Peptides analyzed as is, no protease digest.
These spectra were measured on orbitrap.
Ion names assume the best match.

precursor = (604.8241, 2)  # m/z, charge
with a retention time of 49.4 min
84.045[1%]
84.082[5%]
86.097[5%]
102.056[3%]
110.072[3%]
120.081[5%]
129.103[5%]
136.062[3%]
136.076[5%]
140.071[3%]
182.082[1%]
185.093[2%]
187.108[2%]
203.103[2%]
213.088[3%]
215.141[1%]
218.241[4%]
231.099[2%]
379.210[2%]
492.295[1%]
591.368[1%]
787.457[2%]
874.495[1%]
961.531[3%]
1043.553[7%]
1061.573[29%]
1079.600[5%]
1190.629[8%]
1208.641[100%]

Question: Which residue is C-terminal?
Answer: F, phenylalanine.

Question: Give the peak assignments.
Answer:
y3 +GRF	379.21
y4 +L	492.30
y5 +V	591.37
y10	1079.60
b2 +ET	231.10
y7-NH3	787.46
y8-NH3	874.50
y9-NH3	961.53
b2-H2O	213.09
a1	102.06
a2	203.10
prec	1208.64
imm. E-H2O	84.05
imm. L/I	86.10
imm. F	120.08

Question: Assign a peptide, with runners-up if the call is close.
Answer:
- ETSSGRVLGRF, probability 99%

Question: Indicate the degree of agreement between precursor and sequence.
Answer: Calculation gives m/z 604.8227, hence an error of +2.2 ppm.

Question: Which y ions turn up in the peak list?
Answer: y3, y4, y5 and y10.

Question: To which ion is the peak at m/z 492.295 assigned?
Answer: Identity of m/z 492.295: y4 - the last 4 residues (LGRF), charge 1+.